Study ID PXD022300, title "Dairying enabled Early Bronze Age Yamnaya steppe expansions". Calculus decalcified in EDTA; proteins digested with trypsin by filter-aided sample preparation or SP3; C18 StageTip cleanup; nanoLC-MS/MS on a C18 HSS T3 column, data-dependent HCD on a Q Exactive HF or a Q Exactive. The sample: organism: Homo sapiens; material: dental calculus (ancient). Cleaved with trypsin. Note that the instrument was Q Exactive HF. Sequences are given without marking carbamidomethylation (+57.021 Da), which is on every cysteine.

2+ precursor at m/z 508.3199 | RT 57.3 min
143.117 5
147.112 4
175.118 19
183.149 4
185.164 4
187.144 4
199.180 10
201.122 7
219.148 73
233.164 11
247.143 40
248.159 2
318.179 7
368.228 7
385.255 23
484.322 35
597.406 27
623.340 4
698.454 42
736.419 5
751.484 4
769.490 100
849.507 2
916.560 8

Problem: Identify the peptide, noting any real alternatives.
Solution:
1. VFATIVPLR: very strong, 99%

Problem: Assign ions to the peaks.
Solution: y7 = 769.490, a2 = 219.148, y6 = 698.454, b2 = 247.143, y4 = 484.322, y5 = 597.406, y3 = 385.255, y1 = 175.118, y8 = 916.560, y3-NH3 = 368.228, b3 = 318.179, y7-H2O = 751.484